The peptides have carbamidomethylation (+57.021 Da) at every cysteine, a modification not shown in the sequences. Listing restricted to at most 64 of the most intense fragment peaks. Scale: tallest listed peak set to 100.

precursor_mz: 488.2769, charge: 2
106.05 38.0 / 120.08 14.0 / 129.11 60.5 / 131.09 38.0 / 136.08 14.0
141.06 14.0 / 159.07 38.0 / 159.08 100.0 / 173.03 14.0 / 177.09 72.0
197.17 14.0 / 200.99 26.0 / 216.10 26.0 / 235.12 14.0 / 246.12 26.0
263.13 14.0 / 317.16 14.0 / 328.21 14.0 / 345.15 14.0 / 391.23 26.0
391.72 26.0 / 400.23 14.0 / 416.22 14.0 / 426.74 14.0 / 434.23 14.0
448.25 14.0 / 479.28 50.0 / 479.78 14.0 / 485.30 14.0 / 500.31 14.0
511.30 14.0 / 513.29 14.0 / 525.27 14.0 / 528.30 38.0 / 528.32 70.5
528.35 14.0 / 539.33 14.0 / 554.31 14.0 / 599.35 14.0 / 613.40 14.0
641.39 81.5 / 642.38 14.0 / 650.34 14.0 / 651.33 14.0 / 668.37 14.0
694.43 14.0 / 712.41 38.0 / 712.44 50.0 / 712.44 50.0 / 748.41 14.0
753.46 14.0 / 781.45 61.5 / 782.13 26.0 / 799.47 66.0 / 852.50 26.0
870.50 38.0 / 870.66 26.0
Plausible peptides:
- KAQSLLASAS (very strong)
Modified residues: none; Formula: C41H74N12O15; Precursor error: -0.4 ppm; Explained intensity: 57%; Bond coverage: 6 of 9; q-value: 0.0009
Peak labels: 106.05 y1, 159.08 y2-H2O, 177.09 y2, 216.10 int. QS, 246.12 y3-H2O, 317.16 y4-H2O, 328.21 b3, 391.23 b8-H2O^2+, 391.72 b8-NH3^2+, 400.23 b8^2+, 426.74 b9-H2O^2+, 448.25 y5, 479.28 prec-H2O^2+, 479.78 prec-NH3^2+, 511.30 b5-NH3, 528.32 b5, 613.40 a6, 641.39 b6, 694.43 b7-H2O, 712.44 b7, 781.45 b8-H2O, 799.47 b8, 852.50 b9-H2O, 870.50 b9

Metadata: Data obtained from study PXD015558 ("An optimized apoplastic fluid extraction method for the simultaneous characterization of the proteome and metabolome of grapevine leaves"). Organism: Vitis vinifera. Protein digestion was performed with trypsin. Spectrometer: TripleTOF 6600.